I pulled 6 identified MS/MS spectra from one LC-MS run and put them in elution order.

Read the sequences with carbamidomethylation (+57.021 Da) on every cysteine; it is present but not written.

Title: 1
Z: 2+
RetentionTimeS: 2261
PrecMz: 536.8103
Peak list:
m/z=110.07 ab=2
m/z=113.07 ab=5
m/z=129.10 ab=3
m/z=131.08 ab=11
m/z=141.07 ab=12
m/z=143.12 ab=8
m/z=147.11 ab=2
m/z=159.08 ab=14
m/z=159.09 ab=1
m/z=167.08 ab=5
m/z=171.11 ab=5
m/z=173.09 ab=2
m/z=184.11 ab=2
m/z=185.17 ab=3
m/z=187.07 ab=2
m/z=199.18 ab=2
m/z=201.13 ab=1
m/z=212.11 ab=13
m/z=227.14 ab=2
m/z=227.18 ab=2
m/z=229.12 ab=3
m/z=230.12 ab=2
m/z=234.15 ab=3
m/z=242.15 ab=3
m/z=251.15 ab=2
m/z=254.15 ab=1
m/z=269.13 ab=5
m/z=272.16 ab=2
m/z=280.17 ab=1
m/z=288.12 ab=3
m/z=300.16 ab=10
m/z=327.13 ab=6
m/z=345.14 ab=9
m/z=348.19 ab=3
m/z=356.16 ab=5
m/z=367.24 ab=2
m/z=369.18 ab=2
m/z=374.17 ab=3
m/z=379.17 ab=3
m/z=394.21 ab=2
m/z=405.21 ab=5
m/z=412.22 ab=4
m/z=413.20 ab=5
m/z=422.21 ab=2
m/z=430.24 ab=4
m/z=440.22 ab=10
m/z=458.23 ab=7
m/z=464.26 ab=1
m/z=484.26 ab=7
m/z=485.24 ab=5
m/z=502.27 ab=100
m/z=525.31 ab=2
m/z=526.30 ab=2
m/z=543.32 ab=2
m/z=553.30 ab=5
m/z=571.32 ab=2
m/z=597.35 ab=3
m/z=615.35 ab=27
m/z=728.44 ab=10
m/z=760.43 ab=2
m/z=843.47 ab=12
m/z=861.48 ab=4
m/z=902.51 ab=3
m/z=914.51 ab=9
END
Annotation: 129.10 [y1-H2O], 143.12 [a2], 147.11 [y1], 171.11 [b2], 201.13 [y2-NH3], 242.15 [b3], 760.43 [y8], 902.51 [y10]
Interpretation: GIAASDGVAIAK [90%]
Molecular formula: C46H81N13O16; Intensity explained: 7%; Cleavages seen: 4 of 11; Observed mass: 1071.606 Da; Residues the ladder does not order: G1-I2, S5-A11
Probably mixed in: GTADLLPGNSK (2+, m/z 536.79): 159.08 [b2], 230.12 [b3], 234.15 [y2], 345.14 [b4], 348.19 [y3], 405.21 [y4], 458.23 [b5], 502.27 [y5], 571.32 [b6], 615.35 [y6], 728.44 [y7], 843.47 [y8], 914.51 [y9]

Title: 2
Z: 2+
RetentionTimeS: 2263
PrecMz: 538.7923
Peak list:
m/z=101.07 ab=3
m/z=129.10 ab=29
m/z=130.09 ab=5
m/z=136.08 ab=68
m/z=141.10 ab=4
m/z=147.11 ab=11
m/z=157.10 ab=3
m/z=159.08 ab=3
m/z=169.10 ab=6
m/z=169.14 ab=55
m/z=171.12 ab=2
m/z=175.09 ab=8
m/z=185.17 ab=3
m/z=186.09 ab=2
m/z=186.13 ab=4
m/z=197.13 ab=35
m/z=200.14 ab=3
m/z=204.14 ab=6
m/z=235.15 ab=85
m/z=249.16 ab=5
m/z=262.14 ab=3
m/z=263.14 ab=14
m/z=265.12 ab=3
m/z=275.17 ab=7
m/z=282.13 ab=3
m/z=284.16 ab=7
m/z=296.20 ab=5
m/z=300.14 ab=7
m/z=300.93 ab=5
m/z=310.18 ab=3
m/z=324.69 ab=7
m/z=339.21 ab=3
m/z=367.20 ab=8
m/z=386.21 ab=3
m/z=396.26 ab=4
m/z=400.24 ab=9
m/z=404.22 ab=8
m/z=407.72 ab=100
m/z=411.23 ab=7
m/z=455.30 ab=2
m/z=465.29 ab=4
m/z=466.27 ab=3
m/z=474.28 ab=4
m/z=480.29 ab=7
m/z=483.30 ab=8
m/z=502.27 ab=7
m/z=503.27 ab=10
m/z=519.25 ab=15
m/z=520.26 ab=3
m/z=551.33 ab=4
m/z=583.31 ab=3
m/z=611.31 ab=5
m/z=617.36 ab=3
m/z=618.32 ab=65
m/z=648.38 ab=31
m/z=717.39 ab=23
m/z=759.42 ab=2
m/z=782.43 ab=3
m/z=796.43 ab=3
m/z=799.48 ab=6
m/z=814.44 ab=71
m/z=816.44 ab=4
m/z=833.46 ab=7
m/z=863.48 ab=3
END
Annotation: 129.10 [y1-H2O], 130.09 [y1-NH3], 136.08 [Imm-Y], 147.11 [y1], 169.14 [int VP-CO], 186.13 [y2-H2O], 197.13 [int VP], 204.14 [y2], 235.15 [a2], 263.14 [b2], 275.17 [y3], 296.20 [int VPV], 386.21 [y4-H2O], 404.22 [y4], 407.72 [y8^2+], 411.23 [int PVVD], 519.25 [y5], 611.31 [int PVVDEA], 618.32 [y6], 717.39 [y7], 796.43 [y8-H2O], 814.44 [y8]
Interpretation: YVPVVDEAGK [99%]
Molecular formula: C49H77N11O16; Intensity explained: 74%; Cleavages seen: 8 of 9; Observed mass: 1075.570 Da; Residues the ladder does not order: Y1-V2

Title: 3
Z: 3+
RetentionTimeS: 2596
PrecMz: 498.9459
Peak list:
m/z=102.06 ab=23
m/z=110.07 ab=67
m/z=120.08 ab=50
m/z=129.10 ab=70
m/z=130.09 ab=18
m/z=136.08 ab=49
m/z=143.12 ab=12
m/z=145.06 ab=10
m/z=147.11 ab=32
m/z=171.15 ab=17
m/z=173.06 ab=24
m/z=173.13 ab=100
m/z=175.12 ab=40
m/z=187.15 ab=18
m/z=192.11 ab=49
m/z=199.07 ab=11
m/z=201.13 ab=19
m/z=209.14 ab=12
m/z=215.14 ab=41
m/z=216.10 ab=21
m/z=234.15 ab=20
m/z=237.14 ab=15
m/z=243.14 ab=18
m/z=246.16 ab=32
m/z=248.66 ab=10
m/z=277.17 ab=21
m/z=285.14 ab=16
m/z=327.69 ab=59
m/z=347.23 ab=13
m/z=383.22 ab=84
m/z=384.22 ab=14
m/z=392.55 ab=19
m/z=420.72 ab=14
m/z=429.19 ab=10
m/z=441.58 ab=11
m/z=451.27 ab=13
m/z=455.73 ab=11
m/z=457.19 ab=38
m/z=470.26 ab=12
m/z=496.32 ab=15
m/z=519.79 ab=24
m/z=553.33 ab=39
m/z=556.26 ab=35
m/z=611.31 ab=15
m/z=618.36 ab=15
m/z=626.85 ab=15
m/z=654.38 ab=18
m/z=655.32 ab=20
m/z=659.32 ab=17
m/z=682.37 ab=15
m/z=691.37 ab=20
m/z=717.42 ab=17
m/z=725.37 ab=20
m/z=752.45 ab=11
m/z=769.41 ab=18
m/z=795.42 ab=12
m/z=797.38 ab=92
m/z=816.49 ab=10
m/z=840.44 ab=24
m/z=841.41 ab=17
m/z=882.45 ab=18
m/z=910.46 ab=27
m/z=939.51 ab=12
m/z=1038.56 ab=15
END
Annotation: 102.06 [Imm-E], 129.10 [y1-H2O], 130.09 [y1-NH3], 136.08 [Imm-Y], 147.11 [y1], 215.14 [a2], 243.14 [b2], 455.73 [y8^2+], 519.79 [y9^2+], 611.31 [y5], 626.85 [y11^2+], 682.37 [y12-H2O^2+], 691.37 [y12^2+], 910.46 [y8], 1038.56 [y9]
Interpretation: IETLKGEITAYEK [99%]
Molecular formula: C67H111N15O23; Intensity explained: 24%; Cleavages seen: 6 of 12; Observed mass: 1493.816 Da; Residues the ladder does not order: T3-L4, G6-I8, T9-E12

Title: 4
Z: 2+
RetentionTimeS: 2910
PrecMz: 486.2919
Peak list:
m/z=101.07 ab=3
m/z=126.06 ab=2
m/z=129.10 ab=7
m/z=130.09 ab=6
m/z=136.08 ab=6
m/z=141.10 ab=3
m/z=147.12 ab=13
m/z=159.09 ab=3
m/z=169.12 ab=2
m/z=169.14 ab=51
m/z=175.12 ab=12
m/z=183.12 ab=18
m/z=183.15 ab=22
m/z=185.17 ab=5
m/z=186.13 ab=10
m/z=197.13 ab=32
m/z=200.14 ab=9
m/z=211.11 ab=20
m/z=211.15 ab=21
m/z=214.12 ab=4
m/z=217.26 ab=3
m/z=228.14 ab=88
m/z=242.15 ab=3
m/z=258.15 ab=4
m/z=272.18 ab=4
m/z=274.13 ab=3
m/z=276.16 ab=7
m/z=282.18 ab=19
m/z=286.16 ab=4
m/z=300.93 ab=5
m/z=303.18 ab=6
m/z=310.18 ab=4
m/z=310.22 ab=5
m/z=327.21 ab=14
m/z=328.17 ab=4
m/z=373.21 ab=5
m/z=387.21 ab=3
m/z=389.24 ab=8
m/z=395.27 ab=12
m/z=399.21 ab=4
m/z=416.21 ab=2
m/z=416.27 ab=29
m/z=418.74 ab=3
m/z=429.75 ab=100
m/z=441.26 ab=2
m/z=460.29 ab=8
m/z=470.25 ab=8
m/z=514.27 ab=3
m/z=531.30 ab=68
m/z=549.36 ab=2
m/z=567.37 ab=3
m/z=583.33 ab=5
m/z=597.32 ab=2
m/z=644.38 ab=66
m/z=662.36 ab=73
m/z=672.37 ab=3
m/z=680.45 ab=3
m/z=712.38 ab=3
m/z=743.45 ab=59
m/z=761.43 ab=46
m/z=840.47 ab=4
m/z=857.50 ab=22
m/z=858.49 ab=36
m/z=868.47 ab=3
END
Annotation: 129.10 [y1-H2O], 130.09 [y1-NH3], 147.12 [y1], 183.15 [a2], 211.15 [b2], 258.15 [y2-H2O], 274.13 [int MAA], 276.16 [y2], 310.22 [b3], 328.17 [int PVM], 387.21 [int MAAL], 389.24 [y3], 399.21 [int PVMA], 429.75 [y8^2+], 441.26 [b4], 460.29 [y4], 470.25 [int PVMAA], 583.33 [b6], 662.36 [y6], 761.43 [y7], 858.49 [y8]
Interpretation: LPVMAALEK [99%]
Molecular formula: C44H78N10O12S; Intensity explained: 38%; Cleavages seen: 8 of 8; Observed mass: 970.569 Da; Residues the ladder does not order: none

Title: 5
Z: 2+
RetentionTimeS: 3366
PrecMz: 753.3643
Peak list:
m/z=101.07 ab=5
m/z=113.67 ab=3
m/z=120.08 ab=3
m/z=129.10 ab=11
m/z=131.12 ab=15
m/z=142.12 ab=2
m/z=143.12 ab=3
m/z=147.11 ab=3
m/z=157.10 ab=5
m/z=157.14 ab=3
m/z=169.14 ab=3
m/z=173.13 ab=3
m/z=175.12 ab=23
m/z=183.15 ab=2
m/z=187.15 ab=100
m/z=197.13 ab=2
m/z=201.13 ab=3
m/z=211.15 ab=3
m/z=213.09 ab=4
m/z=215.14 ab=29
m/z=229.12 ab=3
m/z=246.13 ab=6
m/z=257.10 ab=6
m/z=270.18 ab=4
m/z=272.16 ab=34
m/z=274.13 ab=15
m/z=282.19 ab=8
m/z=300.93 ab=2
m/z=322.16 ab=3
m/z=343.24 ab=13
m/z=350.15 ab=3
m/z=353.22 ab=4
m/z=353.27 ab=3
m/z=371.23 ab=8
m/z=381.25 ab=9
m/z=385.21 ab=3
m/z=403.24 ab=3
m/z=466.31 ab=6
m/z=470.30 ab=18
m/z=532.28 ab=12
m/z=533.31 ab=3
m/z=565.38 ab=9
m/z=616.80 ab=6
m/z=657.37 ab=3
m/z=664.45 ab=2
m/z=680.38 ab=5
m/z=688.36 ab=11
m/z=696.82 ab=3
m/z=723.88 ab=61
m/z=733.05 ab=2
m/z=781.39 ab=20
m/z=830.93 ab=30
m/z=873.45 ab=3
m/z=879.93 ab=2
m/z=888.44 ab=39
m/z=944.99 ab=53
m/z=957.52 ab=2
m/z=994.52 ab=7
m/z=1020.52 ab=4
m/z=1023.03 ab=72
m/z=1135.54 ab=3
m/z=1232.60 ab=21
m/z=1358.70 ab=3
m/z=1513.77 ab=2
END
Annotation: 120.08 [Imm-F], 129.10 [y1-H2O], 147.11 [y1], 246.13 [a2], 274.13 [b2], 616.80 [y10^2+], 657.37 [y5], 696.82 [y11^2+], 873.45 [y7], 1020.52 [y8], 1135.54 [y9], 1232.60 [y10]
Interpretation: ICPDFSEYSFLK [90%]
Molecular formula: C70H100N14O21S; Intensity explained: 11%; Cleavages seen: 7 of 11; Observed mass: 1504.714 Da; Residues the ladder does not order: S6-E7, Y8-L11

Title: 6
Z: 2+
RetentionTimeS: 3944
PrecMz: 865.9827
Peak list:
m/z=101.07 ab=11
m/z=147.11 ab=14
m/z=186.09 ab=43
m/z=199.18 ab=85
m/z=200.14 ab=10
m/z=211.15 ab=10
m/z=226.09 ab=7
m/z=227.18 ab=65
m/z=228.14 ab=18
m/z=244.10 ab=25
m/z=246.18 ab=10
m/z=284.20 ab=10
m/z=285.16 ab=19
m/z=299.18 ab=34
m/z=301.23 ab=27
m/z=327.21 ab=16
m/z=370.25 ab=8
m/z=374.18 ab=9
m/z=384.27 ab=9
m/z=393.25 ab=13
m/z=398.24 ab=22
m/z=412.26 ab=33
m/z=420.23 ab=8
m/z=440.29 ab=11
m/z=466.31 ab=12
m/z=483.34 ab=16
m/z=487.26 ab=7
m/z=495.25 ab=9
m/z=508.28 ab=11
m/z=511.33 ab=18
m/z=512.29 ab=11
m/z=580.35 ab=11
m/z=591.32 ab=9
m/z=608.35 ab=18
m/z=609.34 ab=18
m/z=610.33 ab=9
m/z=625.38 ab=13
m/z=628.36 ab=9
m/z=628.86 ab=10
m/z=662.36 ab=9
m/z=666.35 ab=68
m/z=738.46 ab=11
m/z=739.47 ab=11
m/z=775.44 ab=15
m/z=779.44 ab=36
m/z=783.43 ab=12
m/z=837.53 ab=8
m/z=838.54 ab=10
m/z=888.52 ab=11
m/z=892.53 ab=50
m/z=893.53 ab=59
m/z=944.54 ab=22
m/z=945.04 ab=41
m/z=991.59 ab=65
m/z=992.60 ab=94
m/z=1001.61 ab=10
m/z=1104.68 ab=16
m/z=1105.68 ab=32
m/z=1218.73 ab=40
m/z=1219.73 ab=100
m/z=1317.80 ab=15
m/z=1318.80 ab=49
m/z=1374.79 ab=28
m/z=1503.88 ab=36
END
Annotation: 226.09 [b2-H2O], 244.10 [b2], 420.23 [y4], 662.36 [y6], 775.44 [y7], 888.52 [y8], 1001.61 [y9], 1374.79 [y12]
Interpretation: ENLPFELILLEGSTR [90%]
Molecular formula: C78H127N19O25; Intensity explained: 7%; Cleavages seen: 7 of 14; Observed mass: 1729.951 Da; Residues the ladder does not order: E1-N2, P4-E6, L10-E11, G12-R15

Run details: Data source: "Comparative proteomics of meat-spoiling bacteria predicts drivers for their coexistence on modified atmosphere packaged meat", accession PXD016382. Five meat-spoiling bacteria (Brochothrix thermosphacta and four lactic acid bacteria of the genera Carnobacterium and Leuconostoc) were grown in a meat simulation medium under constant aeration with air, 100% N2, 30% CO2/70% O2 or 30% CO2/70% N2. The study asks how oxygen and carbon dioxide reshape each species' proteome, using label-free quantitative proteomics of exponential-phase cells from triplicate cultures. The sample: material: bacterial cells; medium: meat simulation medium; time: exponential growth phase. Enzyme used for proteolysis: trypsin. The fragmentation method was HCD, and the measurements were made on Q Exactive HF-X.